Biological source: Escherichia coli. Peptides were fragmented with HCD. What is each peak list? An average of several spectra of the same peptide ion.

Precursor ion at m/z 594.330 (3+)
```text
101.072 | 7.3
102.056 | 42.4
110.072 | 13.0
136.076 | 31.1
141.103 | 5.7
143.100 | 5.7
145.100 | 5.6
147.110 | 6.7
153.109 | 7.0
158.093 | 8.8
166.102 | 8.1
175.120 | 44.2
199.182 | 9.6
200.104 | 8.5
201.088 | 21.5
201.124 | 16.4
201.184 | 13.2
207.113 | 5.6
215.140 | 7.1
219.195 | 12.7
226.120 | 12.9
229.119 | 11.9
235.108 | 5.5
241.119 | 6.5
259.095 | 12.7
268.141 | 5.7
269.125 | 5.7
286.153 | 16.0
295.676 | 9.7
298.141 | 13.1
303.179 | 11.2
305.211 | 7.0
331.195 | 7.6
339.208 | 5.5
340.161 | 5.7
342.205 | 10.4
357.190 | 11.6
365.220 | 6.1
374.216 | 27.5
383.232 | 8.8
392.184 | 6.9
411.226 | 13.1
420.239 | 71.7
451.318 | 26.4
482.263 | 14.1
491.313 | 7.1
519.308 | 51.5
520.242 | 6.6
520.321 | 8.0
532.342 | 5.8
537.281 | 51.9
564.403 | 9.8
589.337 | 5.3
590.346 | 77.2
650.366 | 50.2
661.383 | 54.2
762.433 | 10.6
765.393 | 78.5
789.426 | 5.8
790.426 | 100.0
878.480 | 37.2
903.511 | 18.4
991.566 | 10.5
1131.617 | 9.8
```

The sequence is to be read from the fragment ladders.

Neutral mass 1779.968 Da (precursor m/z 594.330, 3+).

y ions read from the C-terminal end; the starting point is water plus a proton (19.018):
y1 175.120: +156.102 = R
y2 303.179: +128.059 = Q
y3 374.216: +71.037 = A
y4 537.281: +163.065 = Y
y5 650.366: +113.085 = L/I
y6 765.393: +115.027 = D
y7 878.480: +113.087 = L/I
y8 991.566: +113.086 = L/I
How far from the last y ion to MH+? 789.41 = an unread stretch

b ladder (N-terminus first), start = proton (1.007):
b1 420.239: +419.232 = D with the terminal +304.21
b2 519.308: +99.069 = V
b3 590.346: +71.038 = A
b4 661.383: +71.037 = A
b5 790.426: +129.043 = E
b6 903.511: +113.085 = L/I
b8 1131.617: +228.106 = a mass that would fit D + L/I, or E + V, or M + P

Record: peptide (itraq8)-DVAAELLDIYAQR, matched; mass 1779.967 Da, calculated. The mass differences alone cannot distinguish L from I.

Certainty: very strong, 99%
Interpreted peaks:
  175.120 y1
  303.179 y2
  374.216 y3
  537.281 y4
  650.366 y5
  765.393 y6
  878.480 y7
  991.566 y8
  420.239 b1
  519.308 b2
  590.346 b3
  661.383 b4
  790.426 b5
  903.511 b6
  1131.617 b8
  158.093 y1-NH3
  286.153 y2-NH3
  357.190 y3-NH3
  491.313 a2
  762.433 a5
  200.104 AQ internal
  201.088 AE internal
  201.124 LD-CO internal
  207.113 YA-CO internal
  229.119 LD internal
  235.108 YA internal
  342.205 LLD internal
  392.184 DIY internal
  101.072 Q immonium
  102.056 E immonium
  136.076 Y immonium
  305.211 tag ion